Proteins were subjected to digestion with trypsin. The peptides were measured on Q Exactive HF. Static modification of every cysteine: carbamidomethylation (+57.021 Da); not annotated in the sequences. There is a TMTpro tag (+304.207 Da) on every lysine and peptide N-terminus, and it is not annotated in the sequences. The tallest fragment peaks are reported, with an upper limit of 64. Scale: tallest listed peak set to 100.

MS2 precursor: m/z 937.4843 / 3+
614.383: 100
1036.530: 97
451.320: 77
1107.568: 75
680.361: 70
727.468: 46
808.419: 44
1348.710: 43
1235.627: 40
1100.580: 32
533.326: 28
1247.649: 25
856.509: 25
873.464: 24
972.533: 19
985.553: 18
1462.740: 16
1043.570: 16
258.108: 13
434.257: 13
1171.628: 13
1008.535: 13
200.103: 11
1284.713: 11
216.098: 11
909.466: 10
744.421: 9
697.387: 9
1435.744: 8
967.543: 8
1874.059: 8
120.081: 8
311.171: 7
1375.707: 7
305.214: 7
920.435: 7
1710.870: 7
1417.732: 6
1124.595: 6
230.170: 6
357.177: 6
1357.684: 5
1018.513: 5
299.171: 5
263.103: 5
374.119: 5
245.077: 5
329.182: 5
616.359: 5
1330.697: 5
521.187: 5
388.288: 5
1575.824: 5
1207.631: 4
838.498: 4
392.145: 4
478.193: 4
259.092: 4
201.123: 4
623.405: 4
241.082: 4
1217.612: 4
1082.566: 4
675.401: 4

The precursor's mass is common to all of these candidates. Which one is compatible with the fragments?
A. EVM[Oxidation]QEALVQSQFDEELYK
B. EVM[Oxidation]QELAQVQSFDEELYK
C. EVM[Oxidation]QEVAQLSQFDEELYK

The answer is C. Series b and y, matched ions: 16 for A, 14 for B and 20 for C.

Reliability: 99%
Peak assignments: 451.320 = y1; 614.383 = y2; 727.468 = y3; 856.509 = y4; 985.553 = y5; 1100.580 = y6; 1247.649 = y7; 1375.707 = y8; 1462.740 = y9; 1575.824 = y10; 434.257 = b1; 533.326 = b2; 680.361 = b3; 808.419 = b4; 1036.530 = b6; 1107.568 = b7; 1235.627 = b8; 1348.710 = b9; 1435.744 = b10; 1710.870 = b12; 838.498 = y4-H2O; 967.543 = y5-H2O; 1082.566 = y6-H2O; 1357.684 = y8-H2O; 616.359 = b3-CH4SO; 744.421 = b4-CH4SO; 873.464 = b5-CH4SO; 920.435 = b5-NH3; 972.533 = b6-CH4SO; 1018.513 = b6-H2O; 1043.570 = b7-CH4SO; 1171.628 = b8-CH4SO; 1217.612 = b8-H2O; 1284.713 = b9-CH4SO; 1330.697 = b9-H2O; 1417.732 = b10-H2O; 1008.535 = a6; 1207.631 = a8; 200.103 = int. AQ; 201.123 = int. LS; 216.098 = int. SQ; 241.082 = int. EE-H2O; 245.077 = int. DE; 258.108 = int. QE; 259.092 = int. EE; 263.103 = int. FD; 299.171 = int. VAQ; 311.171 = int. QLS-H2O; 329.182 = int. QLS; 357.177 = int. QEV; 374.119 = int. DEE; 392.145 = int. FDE; 478.193 = int. SQFD; 521.187 = int. FDEE; 120.081 = immonium F; 305.214 = tag ion